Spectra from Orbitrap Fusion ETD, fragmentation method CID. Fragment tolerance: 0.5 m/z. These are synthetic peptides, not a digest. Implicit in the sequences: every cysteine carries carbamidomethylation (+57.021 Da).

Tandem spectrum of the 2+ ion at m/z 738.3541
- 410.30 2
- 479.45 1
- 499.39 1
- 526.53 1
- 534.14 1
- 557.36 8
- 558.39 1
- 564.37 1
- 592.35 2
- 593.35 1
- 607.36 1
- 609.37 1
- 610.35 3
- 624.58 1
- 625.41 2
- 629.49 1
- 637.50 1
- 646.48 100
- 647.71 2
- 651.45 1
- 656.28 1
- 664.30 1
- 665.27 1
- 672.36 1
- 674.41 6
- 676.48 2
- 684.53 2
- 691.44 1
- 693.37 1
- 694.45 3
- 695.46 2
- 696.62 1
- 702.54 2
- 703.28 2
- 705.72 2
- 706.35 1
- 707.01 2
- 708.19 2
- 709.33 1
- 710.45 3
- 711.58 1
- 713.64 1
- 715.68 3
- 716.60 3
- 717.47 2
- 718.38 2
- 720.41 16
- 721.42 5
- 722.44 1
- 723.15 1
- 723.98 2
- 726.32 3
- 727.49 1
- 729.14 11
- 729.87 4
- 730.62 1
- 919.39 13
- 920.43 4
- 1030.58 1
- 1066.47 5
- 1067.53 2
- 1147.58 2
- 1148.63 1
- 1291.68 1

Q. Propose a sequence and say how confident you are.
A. ALPGAFPTGACEER
ID confidence: 0.99

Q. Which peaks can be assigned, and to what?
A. y_12++ at 646.48 | y_8+ at 919.39 | parent-H2O++ at 729.14 | b_6+ at 557.36 | y_9+ at 1066.47 | y_8+ iso1 at 920.43 | y_6-H2O+ at 703.28 | y_9+ iso1 at 1067.53 | b_6+ iso1 at 558.39

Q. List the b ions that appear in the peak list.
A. b6.

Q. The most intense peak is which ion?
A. You are looking at y_12++ at m/z 646.48, which corresponds to the last 12 residues (PGAFPTGACEER), charge 2+.